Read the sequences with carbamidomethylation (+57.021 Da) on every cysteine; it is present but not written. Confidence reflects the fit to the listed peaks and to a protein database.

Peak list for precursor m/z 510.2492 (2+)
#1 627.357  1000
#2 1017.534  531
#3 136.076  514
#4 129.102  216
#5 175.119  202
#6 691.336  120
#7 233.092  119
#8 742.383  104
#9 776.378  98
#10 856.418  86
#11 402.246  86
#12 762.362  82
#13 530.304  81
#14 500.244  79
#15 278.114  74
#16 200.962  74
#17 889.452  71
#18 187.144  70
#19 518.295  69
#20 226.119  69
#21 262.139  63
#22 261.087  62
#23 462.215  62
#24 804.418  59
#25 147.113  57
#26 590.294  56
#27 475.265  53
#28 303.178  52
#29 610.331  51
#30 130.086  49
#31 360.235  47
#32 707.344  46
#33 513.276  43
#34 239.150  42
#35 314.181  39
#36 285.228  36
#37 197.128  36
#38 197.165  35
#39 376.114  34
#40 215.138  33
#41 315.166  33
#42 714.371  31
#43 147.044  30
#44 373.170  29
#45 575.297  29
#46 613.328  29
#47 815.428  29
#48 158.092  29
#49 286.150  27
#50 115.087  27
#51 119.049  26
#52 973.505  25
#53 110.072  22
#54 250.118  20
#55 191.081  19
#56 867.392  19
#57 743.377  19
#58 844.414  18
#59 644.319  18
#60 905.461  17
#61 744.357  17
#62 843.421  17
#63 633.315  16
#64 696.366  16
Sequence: YNDPQVQR
Confidence: 99%
Molecular formula: C43H66N14O15; Error: +0.6 ppm; Bonds covered: 6 of 7; Measured neutral mass: 1018.484 Da
Explained peaks: [(175.119, "y1"), (303.178, "y2"), (402.246, "y3"), (530.304, "y4"), (627.357, "y5"), (314.181, "y5^2+"), (742.383, "y6"), (278.114, "b2"), (158.092, "y1-17"), (286.150, "y2-17"), (513.276, "y4-17"), (610.331, "y5-17"), (261.087, "b2-17"), (376.114, "b3-17"), (250.118, "a2"), (226.119, "int PQ"), (136.076, "imm(Y)")]

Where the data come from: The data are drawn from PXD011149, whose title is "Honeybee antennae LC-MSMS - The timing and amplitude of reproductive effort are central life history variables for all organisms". The sample originates from Apis mellifera. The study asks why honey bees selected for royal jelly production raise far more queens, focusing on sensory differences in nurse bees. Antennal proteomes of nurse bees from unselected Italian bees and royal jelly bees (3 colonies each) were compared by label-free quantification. Protease for the digest: trypsin. Instrument for these spectra: Q Exactive.